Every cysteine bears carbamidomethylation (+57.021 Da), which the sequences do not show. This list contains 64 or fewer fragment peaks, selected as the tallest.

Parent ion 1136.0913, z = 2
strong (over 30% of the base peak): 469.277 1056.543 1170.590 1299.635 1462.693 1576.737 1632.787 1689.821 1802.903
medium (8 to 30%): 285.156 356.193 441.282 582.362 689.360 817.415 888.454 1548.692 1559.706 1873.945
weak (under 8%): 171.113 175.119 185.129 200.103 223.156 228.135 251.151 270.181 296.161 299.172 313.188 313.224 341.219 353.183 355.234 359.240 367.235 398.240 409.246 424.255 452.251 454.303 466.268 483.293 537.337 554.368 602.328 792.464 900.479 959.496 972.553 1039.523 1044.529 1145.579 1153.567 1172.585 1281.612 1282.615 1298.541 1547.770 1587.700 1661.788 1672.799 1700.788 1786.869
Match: IGVQAIINYENPAAQSNEALR
Probability: 99%
PTMs: none
Error: +1.1 ppm
Explained intensity: 84%
Source protein: Uncharacterized protein (FUT82_09000, A0A0B7GVG6)
Residues: 96-116
Peak assignments:
171.113,b2
175.119,y1
185.129,int(AI)
200.103,int(QA)
228.135,int(VQ)
270.181,b3
285.156,int(GVQ)
299.172,int(VQA)
313.188,int(QAI)
341.219,int(IIN)
356.193,int(GVQA)
359.240,y3
398.240,b4
441.282,a5
452.251,b5-17
469.277,b5
554.368,a6
582.362,b6
602.328,y5
689.360,y6
792.464,b8-17
817.415,y7
888.454,y8
959.496,y9
972.553,b9
1039.523,y10-17
1056.543,y10
1153.567,y11-17
1170.590,y11
1281.612,y12-18
1282.615,y12-17
1299.635,y12
1462.693,y13
1559.706,y14-17
1576.737,y14
1672.799,y15-17
1689.821,y15
1802.903,y16
1873.945,y17

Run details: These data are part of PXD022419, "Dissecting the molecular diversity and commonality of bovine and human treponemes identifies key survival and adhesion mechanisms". Sample conditions: organism: Treponema phagedenis; material: cell pellet. Digestion was done with trypsin. Data were collected on Q Exactive.